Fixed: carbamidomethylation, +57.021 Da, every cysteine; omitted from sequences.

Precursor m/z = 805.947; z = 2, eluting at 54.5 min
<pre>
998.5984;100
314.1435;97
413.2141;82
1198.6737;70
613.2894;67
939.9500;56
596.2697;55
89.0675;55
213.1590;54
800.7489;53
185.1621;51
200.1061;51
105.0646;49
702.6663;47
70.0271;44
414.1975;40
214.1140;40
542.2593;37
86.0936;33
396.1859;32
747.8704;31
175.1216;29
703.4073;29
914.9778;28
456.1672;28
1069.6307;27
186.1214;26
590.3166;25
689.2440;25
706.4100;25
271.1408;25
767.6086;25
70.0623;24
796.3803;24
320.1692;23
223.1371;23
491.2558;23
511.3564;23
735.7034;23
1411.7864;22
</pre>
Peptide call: AQNVEAPVVIVTGASR
Confidence in the match: 0.99
Elemental formula: C69H119N21O23
Matched intensity: 57%
Bond coverage: 9 of 15
Observed mass: 1609.879 Da
Residues the ladder does not order: A1-Q2, P7-V9, T12-S15
Assigned peaks: Imm-P = 70.0623; Imm-L/I = 86.0936; y(1) = 175.1216; b(2) = 200.1061; int. VI = 213.1590; b(3) = 314.1435; b(4)-NH3 = 396.1859; b(4) = 413.2141; int. NVEA = 414.1975; y(5) = 491.2558; b(5) = 542.2593; y(6) = 590.3166; b(6)-NH3 = 596.2697; b(6) = 613.2894; y(7) = 703.4073; y(14) 2+ = 706.4100; y(10) = 998.5984; y(11) = 1069.6307; y(12) = 1198.6737; y(14) = 1411.7864

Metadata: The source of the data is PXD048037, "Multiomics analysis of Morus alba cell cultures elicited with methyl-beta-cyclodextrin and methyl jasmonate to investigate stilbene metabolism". Organism of origin: Morus alba. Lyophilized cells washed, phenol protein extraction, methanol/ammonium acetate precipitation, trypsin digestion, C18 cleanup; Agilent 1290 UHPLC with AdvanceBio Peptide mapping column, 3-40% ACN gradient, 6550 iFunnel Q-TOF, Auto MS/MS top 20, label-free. Experimental condition: material: suspension culture cells; extract: total protein, phenol extraction, tryptic digest. For digestion, trypsin was used. Instrument: 6550 iFunnel Q-TOF LC/MS, CID.